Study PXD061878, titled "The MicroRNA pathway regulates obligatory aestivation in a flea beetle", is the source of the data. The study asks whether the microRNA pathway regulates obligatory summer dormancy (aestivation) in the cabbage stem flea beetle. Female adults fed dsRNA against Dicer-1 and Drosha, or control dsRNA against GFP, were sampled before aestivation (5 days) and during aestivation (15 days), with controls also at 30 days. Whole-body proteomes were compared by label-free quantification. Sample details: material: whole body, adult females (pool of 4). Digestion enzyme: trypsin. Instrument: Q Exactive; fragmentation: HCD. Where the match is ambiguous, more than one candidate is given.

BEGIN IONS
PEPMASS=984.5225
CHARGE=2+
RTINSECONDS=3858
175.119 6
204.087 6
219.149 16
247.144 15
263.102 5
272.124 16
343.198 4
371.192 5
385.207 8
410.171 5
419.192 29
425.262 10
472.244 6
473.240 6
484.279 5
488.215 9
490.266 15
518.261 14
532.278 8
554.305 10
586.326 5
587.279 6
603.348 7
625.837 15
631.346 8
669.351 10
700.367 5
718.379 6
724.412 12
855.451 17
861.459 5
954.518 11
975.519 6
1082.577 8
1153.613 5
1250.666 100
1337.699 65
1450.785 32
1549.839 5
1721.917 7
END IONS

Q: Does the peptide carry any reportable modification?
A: Modifications to report: none.

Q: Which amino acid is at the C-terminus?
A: Arginine (R).

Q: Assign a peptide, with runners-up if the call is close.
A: FVGDVLSPAQVMGIEHLR
Confidence: confident, 99%

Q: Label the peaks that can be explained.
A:
m/z 175.119: y1
m/z 219.149: a2
m/z 247.144: b2
m/z 272.124: internal VGD
m/z 371.192: internal VGDV
m/z 385.207: internal GDVL
m/z 419.192: b4
m/z 425.262: y3
m/z 490.266: a5
m/z 518.261: b5
m/z 554.305: y4
m/z 603.348: a6
m/z 625.837: y11^2+
m/z 631.346: b6
m/z 669.351: y12^2+
m/z 700.367: b7-H2O
m/z 718.379: b7
m/z 724.412: y6
m/z 855.451: y7
m/z 861.459: y16^2+
m/z 954.518: y8
m/z 975.519: p-H2O^2+
m/z 1082.577: y9
m/z 1153.613: y10
m/z 1250.666: y11
m/z 1337.699: y12
m/z 1450.785: y13
m/z 1549.839: y14

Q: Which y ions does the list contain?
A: y1, y3, y4, y6, y7, y8, y9, y10, y11, y12, y13, y14 and y16.

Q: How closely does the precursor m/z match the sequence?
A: Using the theoretical m/z of 984.5222, one obtains an error of +0.3 ppm.

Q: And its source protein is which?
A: Malic enzyme (PSYICH_LOCUS2611, A0A9P0CCI7), residues 38 to 55.

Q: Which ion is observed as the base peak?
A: The ion observed at m/z 1250.666 is y11. It represents the last 11 residues (PAQVMGIEHLR), charge 1+.